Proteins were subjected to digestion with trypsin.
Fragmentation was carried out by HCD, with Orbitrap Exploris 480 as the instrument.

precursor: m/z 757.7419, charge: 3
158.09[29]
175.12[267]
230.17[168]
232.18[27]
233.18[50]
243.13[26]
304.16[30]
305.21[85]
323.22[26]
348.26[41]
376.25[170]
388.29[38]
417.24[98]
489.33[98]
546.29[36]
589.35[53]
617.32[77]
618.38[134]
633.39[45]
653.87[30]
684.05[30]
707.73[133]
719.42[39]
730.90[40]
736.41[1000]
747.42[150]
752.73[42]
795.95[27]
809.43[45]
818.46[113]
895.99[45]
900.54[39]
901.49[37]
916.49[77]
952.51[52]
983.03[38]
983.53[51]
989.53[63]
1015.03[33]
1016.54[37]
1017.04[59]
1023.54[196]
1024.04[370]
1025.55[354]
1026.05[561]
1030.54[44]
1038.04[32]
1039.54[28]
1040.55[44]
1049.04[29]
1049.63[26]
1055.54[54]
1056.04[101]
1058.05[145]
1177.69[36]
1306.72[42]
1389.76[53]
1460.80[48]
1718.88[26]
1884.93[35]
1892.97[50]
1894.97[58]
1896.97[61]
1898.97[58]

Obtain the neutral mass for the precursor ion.
Take the m/z, subtract 1.00728, multiply what remains by 3, and you get 2270.204 Da.

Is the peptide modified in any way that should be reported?
Yes. What should be reported: a TMTpro tag on the N-terminus, oxidation on M6 and a TMTpro tag on K9.

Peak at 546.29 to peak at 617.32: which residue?
The step is 71.03; alanine (A) has residue mass 71.04 and matches it.

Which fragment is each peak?
y1 +R (175.12); y2 +E (304.16); y3 +L (417.24); y4 +E (546.29); y5 +A (617.32); y6 +K[TMTpro] (1049.63); y7 +Q (1177.69); y7^2 (589.35); y8 +E (1306.72); y8^2 (653.87); b1 +[TMTpro]-A (376.25); b2 +L (489.33); b3 +E (618.38); b4 +E (747.42); b5 +A (818.46); y1-17 (158.09); y9-64 (1389.76); y10-64 (1460.80); y12-64 (1718.88); b6-64 (901.49); b7-64 (1030.54); b13-17^2 (1040.55); a1 (348.26); a4 (719.42); parent-64^3 (736.41); int. K[TMTpro]AE (633.39); tag ion (305.21)

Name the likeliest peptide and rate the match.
{"[TMTpro]-ALEEAM[Oxidation]EQK[TMTpro]AELER": "very strong, 99%"}

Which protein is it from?
Myosin-9 (MYH9, P35579), residues 1484 to 1497.

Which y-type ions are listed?
y1, y2, y3, y4, y5, y6, y7 and y8.